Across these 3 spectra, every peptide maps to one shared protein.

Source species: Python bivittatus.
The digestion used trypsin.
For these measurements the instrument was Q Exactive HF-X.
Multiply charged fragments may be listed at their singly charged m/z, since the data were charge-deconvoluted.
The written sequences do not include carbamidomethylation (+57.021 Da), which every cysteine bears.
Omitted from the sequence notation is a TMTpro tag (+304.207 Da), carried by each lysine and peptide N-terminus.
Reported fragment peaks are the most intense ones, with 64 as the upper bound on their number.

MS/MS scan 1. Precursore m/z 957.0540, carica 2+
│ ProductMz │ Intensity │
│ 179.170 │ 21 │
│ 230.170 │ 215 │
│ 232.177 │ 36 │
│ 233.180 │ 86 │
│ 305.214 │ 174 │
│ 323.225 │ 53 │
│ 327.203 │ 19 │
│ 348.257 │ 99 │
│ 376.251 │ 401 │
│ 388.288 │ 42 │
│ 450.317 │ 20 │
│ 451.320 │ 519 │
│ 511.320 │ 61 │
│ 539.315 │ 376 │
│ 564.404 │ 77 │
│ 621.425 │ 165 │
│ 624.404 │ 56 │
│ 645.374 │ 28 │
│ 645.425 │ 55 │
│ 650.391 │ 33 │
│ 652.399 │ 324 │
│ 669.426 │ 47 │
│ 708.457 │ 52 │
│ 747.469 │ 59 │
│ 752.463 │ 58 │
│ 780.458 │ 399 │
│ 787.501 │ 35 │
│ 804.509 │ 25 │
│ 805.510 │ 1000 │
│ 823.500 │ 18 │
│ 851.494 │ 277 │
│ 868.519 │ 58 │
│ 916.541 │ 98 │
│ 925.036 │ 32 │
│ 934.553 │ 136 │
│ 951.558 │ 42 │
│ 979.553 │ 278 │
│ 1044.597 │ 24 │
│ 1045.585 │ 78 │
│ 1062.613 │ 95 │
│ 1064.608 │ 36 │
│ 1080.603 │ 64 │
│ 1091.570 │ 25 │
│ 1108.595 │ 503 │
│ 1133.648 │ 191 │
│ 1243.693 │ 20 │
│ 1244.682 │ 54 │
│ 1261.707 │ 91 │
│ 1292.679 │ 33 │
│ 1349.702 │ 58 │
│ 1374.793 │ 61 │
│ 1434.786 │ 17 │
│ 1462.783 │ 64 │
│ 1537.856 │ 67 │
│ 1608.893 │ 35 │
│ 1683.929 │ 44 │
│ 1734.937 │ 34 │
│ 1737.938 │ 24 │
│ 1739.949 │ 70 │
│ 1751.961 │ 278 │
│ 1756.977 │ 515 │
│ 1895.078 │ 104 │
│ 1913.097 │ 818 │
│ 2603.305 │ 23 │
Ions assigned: y1 +K (451.320) | y2 +I (564.404) | y3 +G (621.425) | y4 +S (708.457) | y5 +P (805.510) | y6 +E (934.553) | y7 +Q (1062.613) | y8 +A (1133.648) | y9 +Q (1261.707) | y10 +L (1374.793) | y11 +Y (1537.856) | b1 +A (376.251) | b2 +Y (539.315) | b3 +L (652.399) | b4 +Q (780.458) | b5 +A (851.494) | b6 +Q (979.553) | b7 +E (1108.595) | b9 +PS (1292.679) | b10 +G (1349.702) | b11 +I (1462.783) | y5-H2O (787.501) | y6-H2O (916.541) | y7-H2O (1044.597) | y7-NH3 (1045.585) | y9-H2O (1243.693) | y9-NH3 (1244.682) | b7-NH3 (1091.570) | a1 (348.257) | a2 (511.320) | a3 (624.404) | a4 (752.463) | a5 (823.500) | a6 (951.558) | a7 (1080.603) | a11 (1434.786) | precursor (1913.097) | whole tag (305.214)
Putative peptide: AYLQAQEPSGIK
Estimated confidence: very strong, 99%

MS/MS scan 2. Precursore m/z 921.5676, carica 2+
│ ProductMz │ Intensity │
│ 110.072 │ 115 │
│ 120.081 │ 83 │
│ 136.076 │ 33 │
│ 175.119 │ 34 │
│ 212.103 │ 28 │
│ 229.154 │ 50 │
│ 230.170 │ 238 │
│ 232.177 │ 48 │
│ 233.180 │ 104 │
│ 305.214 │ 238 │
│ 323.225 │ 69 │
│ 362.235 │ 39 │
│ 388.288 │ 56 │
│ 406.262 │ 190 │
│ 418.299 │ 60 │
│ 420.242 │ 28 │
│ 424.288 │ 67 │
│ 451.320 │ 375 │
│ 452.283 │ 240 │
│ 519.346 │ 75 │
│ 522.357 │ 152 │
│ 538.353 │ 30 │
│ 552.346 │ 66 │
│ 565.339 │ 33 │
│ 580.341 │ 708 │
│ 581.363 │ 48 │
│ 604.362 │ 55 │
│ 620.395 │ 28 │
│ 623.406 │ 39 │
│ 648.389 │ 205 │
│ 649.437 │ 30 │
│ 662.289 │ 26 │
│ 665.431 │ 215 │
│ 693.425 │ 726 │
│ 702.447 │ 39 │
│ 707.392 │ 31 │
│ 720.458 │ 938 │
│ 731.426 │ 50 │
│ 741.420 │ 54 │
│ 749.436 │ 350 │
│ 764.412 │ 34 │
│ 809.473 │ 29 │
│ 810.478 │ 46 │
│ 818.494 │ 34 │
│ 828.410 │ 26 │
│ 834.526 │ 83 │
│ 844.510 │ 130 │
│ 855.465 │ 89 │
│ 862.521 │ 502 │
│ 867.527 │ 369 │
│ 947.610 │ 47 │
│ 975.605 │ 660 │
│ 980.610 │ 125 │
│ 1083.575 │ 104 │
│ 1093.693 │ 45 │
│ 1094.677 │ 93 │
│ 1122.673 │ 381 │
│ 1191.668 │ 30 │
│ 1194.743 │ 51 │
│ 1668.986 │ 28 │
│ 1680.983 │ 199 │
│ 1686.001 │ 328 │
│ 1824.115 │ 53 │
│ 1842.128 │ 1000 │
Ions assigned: y1 +K (451.320) | y2 +A (522.357) | y3 +T (623.406) | y4 +P (720.458) | y5 +F (867.527) | y6 +L (980.610) | y7 +L (1093.693) | y8 +T (1194.743) | b1 +T (406.262) | b2 +L (519.346) | b3 +E (648.389) | b4 +T (749.436) | b5 +L (862.521) | b6 +L (975.605) | b7 +F (1122.673) | y4-H2O (702.447) | b4-H2O (731.426) | b5-H2O (844.510) | a3 (620.395) | a5 (834.526) | a6 (947.610) | a7 (1094.677) | precursor (1842.128) | imm(F) (120.081) | whole tag (305.214)
Putative peptide: TLETLLFPTAK
Estimated confidence: very strong, 99%

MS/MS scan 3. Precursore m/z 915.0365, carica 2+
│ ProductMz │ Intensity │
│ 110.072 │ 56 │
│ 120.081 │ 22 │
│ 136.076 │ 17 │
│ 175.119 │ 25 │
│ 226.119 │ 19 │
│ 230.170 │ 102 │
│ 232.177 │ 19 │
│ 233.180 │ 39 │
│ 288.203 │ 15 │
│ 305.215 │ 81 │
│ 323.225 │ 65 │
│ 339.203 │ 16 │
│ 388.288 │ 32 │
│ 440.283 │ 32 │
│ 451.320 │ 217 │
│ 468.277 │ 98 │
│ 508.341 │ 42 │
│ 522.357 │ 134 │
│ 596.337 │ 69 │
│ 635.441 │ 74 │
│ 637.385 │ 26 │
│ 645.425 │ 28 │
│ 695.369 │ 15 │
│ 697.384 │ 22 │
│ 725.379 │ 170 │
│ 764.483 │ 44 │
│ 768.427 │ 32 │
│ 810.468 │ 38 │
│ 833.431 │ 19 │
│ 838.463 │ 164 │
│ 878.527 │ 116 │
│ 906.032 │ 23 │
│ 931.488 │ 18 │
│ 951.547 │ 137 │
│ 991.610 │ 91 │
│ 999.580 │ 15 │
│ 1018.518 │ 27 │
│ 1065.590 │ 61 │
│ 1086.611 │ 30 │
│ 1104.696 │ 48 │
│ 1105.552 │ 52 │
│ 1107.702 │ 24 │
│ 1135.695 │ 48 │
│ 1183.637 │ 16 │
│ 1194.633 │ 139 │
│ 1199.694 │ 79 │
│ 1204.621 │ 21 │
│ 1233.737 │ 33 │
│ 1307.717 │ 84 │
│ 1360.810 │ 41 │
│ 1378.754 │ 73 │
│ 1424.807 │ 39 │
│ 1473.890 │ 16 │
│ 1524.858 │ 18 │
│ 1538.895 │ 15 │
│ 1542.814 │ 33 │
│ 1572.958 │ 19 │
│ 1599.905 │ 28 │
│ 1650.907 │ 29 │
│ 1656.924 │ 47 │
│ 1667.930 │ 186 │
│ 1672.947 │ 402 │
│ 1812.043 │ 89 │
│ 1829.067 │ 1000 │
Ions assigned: y1 +K (451.320) | y2 +A (522.357) | y3 +I (635.441) | y4 +E (764.483) | y5 +N (878.527) | y6 +I (991.610) | y7 +I (1104.696) | y8 +E (1233.737) | b1 +Y (468.277) | b2 +Q (596.337) | b3 +E (725.379) | b4 +I (838.463) | b5 +I (951.547) | b6 +N (1065.590) | b7 +E (1194.633) | b8 +I (1307.717) | b9 +A (1378.754) | a1 (440.283) | a3 (697.384) | a4 (810.468) | precursor-H2O(2+) (906.032) | precursor (1829.067) | imm(Y) (136.076) | whole tag (305.215)
Putative peptide: YQEIINEIAK
Estimated confidence: very strong, 99%

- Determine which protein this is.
  Ras GTPase-activating-like protein IQGAP2 isoform X2 (IQGAP2, A0A9F2R546).